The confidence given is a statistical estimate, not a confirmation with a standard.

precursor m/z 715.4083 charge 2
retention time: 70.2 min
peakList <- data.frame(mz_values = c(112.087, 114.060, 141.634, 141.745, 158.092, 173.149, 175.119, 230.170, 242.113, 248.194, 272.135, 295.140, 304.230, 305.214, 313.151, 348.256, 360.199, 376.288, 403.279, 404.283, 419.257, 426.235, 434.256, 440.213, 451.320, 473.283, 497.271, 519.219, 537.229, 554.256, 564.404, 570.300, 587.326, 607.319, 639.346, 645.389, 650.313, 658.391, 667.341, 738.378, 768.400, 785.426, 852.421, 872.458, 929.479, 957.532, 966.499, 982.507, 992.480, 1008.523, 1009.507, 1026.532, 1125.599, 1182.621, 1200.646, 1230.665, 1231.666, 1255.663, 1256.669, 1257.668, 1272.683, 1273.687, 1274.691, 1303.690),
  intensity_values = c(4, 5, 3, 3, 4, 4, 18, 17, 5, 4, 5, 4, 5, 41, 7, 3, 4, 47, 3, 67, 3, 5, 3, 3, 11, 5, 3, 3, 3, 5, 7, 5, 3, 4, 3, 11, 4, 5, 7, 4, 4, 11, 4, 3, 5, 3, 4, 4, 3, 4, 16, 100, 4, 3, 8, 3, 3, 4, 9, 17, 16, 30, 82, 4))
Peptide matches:
  (+304.21)-VPGSPTNLANR | 99%
Molecular formula: C55[13C]7H105N17[15N]2O19 | Mass error: +0.8 ppm | Intensity explained: 57% | Bonds covered: 8 of 10 | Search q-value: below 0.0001 | Source protein: Basement membrane-specific heparan sulfate proteoglycan core protein (HSPG2, P98160) | Protein positions: 3709-3719 | Taxon: Homo sapiens | Observed mass: 1428.802 Da | Order taken from the database: P5-T6, A9-N10
Assignments: y10 1026.532, b1 404.283, a1 376.288, whole tag 305.214, y1 175.119, y10-NH3 1009.507, b4 645.389, y7 785.426, int(PTN) 313.151, int(PTNL) 426.235, y5-NH3 570.300, y9 929.479, int(PGSPTN) 554.256, y4 473.283, y2-NH3 272.135, int(PGS) 242.113, y3 360.199, y1-NH3 158.092, y10-H2O 1008.523, y7-NH3 768.400, imm R-NH3 112.087, int(PTN-H2O) 295.140, y5 587.326, y8 872.458, int(PTNLA) 497.271, b7 957.532, int(PGSPT) 440.213

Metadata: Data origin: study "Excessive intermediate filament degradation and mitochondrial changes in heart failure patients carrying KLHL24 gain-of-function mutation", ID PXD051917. Material from Homo sapiens was analysed. The enzyme used for digestion was trypsin. Recorded with HCD fragmentation (instrument: Orbitrap Exploris 480).